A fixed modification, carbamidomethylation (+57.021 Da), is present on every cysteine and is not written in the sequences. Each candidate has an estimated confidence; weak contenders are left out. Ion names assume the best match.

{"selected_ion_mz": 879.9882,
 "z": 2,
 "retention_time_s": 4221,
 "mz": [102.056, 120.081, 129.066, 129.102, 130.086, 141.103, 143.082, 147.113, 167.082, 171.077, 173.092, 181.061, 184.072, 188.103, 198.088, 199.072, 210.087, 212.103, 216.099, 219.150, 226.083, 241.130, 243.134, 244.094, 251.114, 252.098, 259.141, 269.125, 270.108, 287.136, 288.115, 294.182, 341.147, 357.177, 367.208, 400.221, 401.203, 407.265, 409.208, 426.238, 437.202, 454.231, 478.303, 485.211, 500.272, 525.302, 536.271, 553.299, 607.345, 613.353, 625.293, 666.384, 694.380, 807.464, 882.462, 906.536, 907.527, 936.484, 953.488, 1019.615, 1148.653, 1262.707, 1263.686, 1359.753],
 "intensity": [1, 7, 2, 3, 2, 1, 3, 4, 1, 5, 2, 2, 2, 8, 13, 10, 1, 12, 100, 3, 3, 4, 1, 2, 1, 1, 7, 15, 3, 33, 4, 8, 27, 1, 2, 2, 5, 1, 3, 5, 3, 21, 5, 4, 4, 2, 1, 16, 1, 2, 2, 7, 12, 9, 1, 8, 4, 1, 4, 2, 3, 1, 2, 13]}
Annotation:
147.113 y1 +K
294.182 y2 +F
407.265 y3 +L
478.303 y4 +A
607.345 y5 +E
694.380 y6 +S
807.464 y7 +I
906.536 y8 +V
1019.615 y9 +I
1148.653 y10 +E
1262.707 y11 +N
1359.753 y12 +P
216.099 b2 +NT
287.136 b3 +A
400.221 b4 +L
129.102 y1-H2O
130.086 y1-NH3
198.088 b2-H2O
199.072 b2-NH3
269.125 b3-H2O
270.108 b3-NH3
188.103 a2
259.141 a3
173.092 int TA
212.103 int PN
226.083 int NE-H2O
243.134 int EI
244.094 int NE
341.147 int PNE
357.177 int NEI
401.203 int ISEA
454.231 int LPNE
553.299 int PNEIV
666.384 int PNEIVI
102.056 imm(E)
120.081 imm(F)
Suggested sequence: NTALPNEIVISEALFK (very strong)
PTMs: none; Chemical formula: C80H131N19O25; Monoisotopic mass: 1757.9564 Da; Error: +3.1 ppm; Intensity explained: 84%; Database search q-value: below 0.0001; Measured neutral mass: 1757.962 Da

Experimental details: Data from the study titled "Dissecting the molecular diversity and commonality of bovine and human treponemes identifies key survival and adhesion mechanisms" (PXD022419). Conditions of this sample: material: cell pellet. The protease used was trypsin. Run on Q Exactive.